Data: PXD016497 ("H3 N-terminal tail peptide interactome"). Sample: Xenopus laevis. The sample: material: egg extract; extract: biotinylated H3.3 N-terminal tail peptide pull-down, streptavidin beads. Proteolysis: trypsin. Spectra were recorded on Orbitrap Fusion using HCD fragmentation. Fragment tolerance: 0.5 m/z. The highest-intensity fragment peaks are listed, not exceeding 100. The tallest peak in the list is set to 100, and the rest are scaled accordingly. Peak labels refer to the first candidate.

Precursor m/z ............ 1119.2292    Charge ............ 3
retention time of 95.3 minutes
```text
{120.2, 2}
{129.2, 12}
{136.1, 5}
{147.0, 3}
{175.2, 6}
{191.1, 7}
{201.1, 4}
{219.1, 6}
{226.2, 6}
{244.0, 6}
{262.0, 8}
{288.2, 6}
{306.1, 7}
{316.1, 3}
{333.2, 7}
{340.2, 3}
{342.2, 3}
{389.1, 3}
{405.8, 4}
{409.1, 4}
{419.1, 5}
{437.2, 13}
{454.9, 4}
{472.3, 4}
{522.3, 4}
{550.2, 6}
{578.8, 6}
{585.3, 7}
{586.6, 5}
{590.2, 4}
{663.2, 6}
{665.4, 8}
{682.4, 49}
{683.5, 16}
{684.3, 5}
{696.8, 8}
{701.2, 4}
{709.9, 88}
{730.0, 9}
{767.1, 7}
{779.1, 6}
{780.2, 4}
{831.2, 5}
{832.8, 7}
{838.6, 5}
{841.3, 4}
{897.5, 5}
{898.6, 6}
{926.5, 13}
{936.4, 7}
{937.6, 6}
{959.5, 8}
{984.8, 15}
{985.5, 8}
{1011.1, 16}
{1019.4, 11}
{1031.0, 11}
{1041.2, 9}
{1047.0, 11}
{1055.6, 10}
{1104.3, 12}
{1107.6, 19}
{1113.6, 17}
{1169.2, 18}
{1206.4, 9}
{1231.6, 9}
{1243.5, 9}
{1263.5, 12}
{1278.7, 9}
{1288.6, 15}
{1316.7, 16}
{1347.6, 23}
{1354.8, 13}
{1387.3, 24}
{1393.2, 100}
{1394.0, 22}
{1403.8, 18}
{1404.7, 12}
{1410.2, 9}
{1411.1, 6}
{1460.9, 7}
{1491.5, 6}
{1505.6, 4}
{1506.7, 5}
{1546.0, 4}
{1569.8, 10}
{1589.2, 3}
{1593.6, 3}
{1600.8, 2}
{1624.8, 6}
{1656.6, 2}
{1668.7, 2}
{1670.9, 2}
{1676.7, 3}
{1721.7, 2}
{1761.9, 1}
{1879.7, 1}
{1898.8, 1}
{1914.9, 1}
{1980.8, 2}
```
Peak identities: 175.2 -> y1; 389.1 -> y3; 585.3 -> y5; 682.4 -> y6; 405.8 -> y7^2; 897.5 -> y8; 984.8 -> y9; 1055.6 -> y10; 1243.5 -> y12; 730.0 -> y14^2; 1676.7 -> y16; 926.5 -> y18^2; 1169.2 -> y22^2; 1347.6 -> y25^2; 898.6 -> y25^3; 1403.8 -> y26^2; 219.1 -> b2; 306.1 -> b3; 437.2 -> b4; 550.2 -> b5; 663.2 -> b6; 1019.4 -> b9; 696.8 -> b12^2; 1505.6 -> b13; 665.4 -> y6-NH3; 1031.0 -> y20-H2O^2; 201.1 -> b2-H2O; 191.1 -> a2; 409.1 -> a4; 522.3 -> a5; 1113.6 -> parent-H2O^3; 683.5 -> y6 iso1
Candidates:
#1 AFSMIIDKLEEDISSSMTNSTASSKPPVTLR (confidence 98%)
Error: -0.9 ppm | Explained intensity: 34% | Neutral mass: 3354.666 Da | Order taken from the database: A1-F2, D7-L9, E10-D12, S16-M17, T18-N19, S20-T21, P27-V28, T29-L30